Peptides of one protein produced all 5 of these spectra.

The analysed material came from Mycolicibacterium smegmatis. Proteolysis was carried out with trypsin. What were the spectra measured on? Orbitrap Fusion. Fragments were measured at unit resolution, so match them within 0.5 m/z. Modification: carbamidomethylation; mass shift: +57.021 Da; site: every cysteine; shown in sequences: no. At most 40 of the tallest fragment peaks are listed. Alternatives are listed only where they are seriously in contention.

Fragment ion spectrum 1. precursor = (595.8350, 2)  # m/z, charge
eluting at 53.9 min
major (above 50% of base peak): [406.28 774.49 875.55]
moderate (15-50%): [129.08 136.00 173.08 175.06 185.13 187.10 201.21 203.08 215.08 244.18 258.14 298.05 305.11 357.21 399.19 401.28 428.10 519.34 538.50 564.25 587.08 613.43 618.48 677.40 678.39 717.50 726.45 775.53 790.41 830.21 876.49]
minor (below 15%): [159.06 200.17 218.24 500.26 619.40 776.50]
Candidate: DSITGVVITSAK (0.99)
Peak identities: 129.08 y1-H2O; 175.06 a2; 185.13 b2-H2O; 200.17 y2-H2O; 203.08 b2; 218.24 y2; 305.11 y3; 399.19 b4-H2O; 406.28 y4; 519.34 y5; 538.50 y11²⁺; 587.08 precursor-H2O²⁺; 618.48 y6; 619.40 y6+i; 717.50 y7; 774.49 y8; 775.53 y8+i; 875.55 y9; 876.49 y9+i

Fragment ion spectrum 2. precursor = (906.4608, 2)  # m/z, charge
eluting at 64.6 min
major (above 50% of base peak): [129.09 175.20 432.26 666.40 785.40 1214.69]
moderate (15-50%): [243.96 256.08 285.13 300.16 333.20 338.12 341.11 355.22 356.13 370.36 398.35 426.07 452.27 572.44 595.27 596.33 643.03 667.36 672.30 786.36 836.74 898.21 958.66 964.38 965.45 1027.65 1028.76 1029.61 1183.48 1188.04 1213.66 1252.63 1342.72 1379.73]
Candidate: VGVLGAGM(ox)M(ox)GAGIAYVSAR (0.99)
Peak identities: 129.09 a2; 175.20 y1; 256.08 b3; 333.20 y3; 398.35 a5; 426.07 b5; 432.26 y4; 595.27 y5; 666.40 y6; 667.36 y6+i; 836.74 y8; 964.38 y10; 965.45 y10+i

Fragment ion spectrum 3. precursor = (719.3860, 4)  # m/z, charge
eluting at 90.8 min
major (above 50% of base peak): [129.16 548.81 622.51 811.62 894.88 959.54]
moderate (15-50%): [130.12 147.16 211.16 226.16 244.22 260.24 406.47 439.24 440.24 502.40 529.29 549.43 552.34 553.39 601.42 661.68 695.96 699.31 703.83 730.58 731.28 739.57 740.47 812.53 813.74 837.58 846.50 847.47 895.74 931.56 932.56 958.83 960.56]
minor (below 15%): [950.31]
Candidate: RQEDFIGIHFFSPVDKM(ox)PLVEIIK (0.99)
Peak identities: 129.16 a1 or y1-H2O; 147.16 y1; 260.24 y2; 406.47 y7²⁺; 502.40 y4; 529.29 b4; 548.81 b9²⁺; 601.42 y5; 622.51 b10²⁺; 695.96 b11²⁺; 699.31 y12²⁺; 730.58 b12-H2O²⁺; 739.57 b12²⁺; 811.62 y7; 812.53 y7+i; 837.58 b14²⁺; 846.50 b7; 847.47 b7+i; 894.88 b15²⁺; 931.56 a8; 959.54 b8; 960.56 b8+i

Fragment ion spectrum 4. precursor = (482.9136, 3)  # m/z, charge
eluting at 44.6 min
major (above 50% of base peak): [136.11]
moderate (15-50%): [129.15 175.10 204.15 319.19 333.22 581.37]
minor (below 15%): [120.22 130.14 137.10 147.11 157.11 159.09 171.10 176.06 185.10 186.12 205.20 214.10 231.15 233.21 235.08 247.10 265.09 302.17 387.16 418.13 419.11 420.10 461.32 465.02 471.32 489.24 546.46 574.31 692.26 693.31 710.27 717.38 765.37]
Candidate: LKGAGFYEYVDGK (0.99)
Peak identities: 120.22 immonium F; 129.15 y1-H2O; 136.11 immonium Y; 147.11 y1; 204.15 y2; 302.17 y3-NH3; 319.19 y3; 418.13 y4; 574.31 b6; 581.37 y5; 710.27 y6

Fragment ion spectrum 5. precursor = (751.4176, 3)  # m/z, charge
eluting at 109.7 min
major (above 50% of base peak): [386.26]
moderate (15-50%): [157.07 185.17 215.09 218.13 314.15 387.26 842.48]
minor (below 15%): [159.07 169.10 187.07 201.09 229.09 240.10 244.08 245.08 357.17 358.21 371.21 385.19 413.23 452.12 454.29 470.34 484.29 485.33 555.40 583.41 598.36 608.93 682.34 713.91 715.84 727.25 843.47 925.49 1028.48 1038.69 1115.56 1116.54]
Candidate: ALEVGLVDQLVSSVDELVPAAK (0.99)
Peak identities: 157.07 a2; 185.17 b2; 201.09 y2-NH3; 218.13 y2; 314.15 b3; 386.26 y4; 387.26 y4+i; 413.23 b4; 452.12 b5-H2O; 470.34 b5; 485.33 y5; 555.40 a6; 583.41 b6; 598.36 y6; 682.34 b7; 842.48 y8; 843.47 y8+i; 925.49 b9; 1028.48 y10; 1038.69 b10; 1115.56 y11

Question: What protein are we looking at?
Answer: 3-hydroxyacyl-CoA dehydrogenase (MSMEG_5720, A0R465).

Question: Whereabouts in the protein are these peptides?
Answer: DSITGVVITSAK (50-61), ALEVGLVDQLVSSVDELVPAAK (181-202), VGVLGAGMMGAGIAYVSAR (328-346), RQEDFIGIHFFSPVDKMPLVEIIK (454-477), LKGAGFYEYVDGK (599-611).

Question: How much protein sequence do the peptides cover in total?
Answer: 12%, that is 90 of 720 residues.